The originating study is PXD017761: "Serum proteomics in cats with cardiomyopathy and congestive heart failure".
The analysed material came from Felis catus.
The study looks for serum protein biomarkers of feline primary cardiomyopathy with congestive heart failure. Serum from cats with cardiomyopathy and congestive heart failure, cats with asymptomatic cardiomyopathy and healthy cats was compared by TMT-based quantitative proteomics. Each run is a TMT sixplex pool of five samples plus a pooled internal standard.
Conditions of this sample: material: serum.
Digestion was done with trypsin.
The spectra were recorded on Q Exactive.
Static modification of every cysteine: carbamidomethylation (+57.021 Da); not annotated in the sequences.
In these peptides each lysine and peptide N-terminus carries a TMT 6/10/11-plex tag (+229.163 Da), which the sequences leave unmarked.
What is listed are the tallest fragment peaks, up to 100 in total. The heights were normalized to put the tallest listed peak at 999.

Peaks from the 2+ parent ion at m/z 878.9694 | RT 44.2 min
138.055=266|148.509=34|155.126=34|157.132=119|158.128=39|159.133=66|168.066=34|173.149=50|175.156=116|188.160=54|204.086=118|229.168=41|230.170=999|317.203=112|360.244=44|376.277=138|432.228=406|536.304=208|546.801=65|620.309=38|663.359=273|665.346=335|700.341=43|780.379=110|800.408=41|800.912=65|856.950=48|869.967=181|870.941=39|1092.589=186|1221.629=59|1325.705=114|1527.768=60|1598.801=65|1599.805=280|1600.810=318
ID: SDTSKDECK
Posterior probability: 0.99
Mods: only the fixed ones
Calculated monoisotopic mass: 1755.9281 Da
Bonds covered: 7 of 8
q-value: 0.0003
Species: Felis catus
Peak labels: 376.277 y1; 536.304 y2; 665.346 y3; 780.379 y4; 1325.705 y7; 663.359 y7 2+; 317.203 b1; 432.228 b2; 620.309 b4; 1092.589 b6; 546.801 b6 2+; 1221.629 b7; 869.967 precursor-H2O 2+; 230.170 whole tag